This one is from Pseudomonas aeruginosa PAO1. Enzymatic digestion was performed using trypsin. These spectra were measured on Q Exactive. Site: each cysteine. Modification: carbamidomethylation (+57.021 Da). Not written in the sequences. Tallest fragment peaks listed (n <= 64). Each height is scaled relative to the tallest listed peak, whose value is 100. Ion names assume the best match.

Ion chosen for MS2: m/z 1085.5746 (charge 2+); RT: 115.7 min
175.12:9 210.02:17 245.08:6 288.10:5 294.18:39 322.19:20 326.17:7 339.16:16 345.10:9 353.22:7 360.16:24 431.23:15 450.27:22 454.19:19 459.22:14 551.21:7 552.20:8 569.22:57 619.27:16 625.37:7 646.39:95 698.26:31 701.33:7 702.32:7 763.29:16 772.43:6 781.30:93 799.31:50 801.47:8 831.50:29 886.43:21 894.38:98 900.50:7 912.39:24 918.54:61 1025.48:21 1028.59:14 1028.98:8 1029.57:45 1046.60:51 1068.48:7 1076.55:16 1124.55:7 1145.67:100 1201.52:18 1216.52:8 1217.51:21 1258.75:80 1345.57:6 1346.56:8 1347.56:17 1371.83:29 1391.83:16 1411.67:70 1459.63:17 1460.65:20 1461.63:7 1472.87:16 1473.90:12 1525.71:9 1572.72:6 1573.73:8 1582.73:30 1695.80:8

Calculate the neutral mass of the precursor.
Using (m/z − 1.00728) × 2, the mass is 2169.135 Da.

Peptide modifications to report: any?
Yes, record cyclisation to pyroglutamate on the N-terminus.

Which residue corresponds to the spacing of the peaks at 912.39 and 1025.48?
The spacing of 113.09 matches leucine or isoleucine (L/I), whose residue mass is 113.08.

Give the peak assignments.
mz,ion
1145.67,y(11)
894.38,b(8)-H2O
646.39,y(6)
781.30,b(7)-H2O
1258.75,y(12)
918.54,y(9)
569.22,b(5)
1046.60,y(10)
799.31,b(7)
1029.57,y(10)-NH3
294.18,y(2)
698.26,b(6)
1371.83,y(13)
831.50,y(8)
912.39,b(8)
450.27,y(4)
1025.48,b(9)
454.19,b(4)
339.16,b(3)
1472.87,y(14)
1028.59,y(10)-H2O
345.10,int NDD
552.20,b(5)-NH3
801.47,y(15)^2+
551.21,b(5)-H2O
353.22,int PVGV
1124.55,b(10)
245.08,int DE

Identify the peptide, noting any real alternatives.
{"[Gln->pyro-Glu]-QLNDDETLLVQSGKPVGVFK": 0.99}

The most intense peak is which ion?
The identity of the m/z 1145.67 peak is y(11): the last 11 residues (VQSGKPVGVFK), charge 1+.

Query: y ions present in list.
y2, y4, y6, y8, y9, y10, y11, y12, y13, y14 and y15.

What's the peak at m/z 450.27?
The identity of the m/z 450.27 peak is y(4): the last 4 residues (GVFK), charge 1+.